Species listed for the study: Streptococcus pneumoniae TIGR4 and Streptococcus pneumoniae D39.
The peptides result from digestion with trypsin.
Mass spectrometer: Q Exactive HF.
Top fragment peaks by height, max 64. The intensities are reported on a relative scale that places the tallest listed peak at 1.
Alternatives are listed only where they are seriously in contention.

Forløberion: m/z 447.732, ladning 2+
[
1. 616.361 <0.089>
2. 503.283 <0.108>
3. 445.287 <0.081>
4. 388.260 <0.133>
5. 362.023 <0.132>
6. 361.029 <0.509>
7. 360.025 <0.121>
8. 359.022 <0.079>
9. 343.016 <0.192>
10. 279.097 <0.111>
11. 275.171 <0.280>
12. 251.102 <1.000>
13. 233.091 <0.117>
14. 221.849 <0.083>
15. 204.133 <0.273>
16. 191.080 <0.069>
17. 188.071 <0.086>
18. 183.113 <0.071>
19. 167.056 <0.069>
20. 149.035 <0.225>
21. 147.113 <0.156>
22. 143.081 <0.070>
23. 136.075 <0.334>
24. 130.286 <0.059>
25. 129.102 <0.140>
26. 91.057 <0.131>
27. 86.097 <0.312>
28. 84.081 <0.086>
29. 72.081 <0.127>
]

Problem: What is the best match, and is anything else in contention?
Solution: DYLDIAGK
Certainty: very high, 99%

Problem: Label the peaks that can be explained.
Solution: [(147.113, "y1"), (204.133, "y2"), (275.171, "y3"), (388.260, "y4"), (503.283, "y5"), (616.361, "y6"), (279.097, "b2"), (129.102, "y1-H2O"), (251.102, "a2"), (84.081, "Imm-K-NH3"), (86.097, "Imm-L/I"), (136.075, "Imm-Y")]

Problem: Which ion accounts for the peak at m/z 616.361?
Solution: At m/z 616.361: y6, corresponding to the last 6 residues (LDIAGK), charge 1+.

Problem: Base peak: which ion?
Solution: m/z 251.102, ion a2, the first 2 residues (DY), charge 1+, minus CO.